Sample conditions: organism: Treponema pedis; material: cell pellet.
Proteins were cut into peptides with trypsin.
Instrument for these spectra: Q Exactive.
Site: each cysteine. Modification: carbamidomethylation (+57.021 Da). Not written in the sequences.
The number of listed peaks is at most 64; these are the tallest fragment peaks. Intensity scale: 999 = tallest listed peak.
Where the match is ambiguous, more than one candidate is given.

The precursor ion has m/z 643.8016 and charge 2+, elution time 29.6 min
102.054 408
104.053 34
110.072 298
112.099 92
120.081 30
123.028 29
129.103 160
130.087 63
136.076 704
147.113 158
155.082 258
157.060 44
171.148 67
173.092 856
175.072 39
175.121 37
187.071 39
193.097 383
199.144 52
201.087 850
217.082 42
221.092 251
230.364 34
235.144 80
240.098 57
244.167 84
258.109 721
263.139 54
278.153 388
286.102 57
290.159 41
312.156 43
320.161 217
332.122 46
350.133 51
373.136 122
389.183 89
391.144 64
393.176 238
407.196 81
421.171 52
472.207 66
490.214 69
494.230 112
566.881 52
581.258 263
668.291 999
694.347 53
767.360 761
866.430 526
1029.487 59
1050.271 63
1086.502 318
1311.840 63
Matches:
1) AEGYVVSSSEMK - 99%
Modifications: none | Formula: C54H87N13O21S | Theoretical neutral mass: 1285.5860 Da | Mass error: +2.0 ppm | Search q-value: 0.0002 | From protein: Lipoprotein (TPE_1058, S6A8B8) | Location: 264-275 | Observed mass: 1285.589 Da | Stretches of unproven order: A1-E2
Marked peaks: immonium E at 102.05 | immonium M at 104.05 | y1-H2O at 129.10 | y1-NH3 at 130.09 | immonium Y at 136.08 | y1 at 147.11 | internal SS-H2O at 157.06 | internal VV-CO at 171.15 | a2 at 173.09 | internal SS at 175.07 | internal EG at 187.07 | internal GY-CO at 193.10 | internal VV at 199.14 | b2 at 201.09 | internal SE at 217.08 | internal GY at 221.09 | internal YV-CO at 235.14 | b3-H2O at 240.10 | b3 at 258.11 | internal YV at 263.14 | y2 at 278.15 | internal GYV at 320.16 | internal EGY-H2O at 332.12 | internal EGY at 350.13 | y3-H2O at 389.18 | internal SSSE at 391.14 | a4 at 393.18 | y3 at 407.20 | b4 at 421.17 | y4 at 494.23 | y5 at 581.26 | y6 at 668.29 | y7 at 767.36 | y8 at 866.43 | y9 at 1029.49 | y10 at 1086.50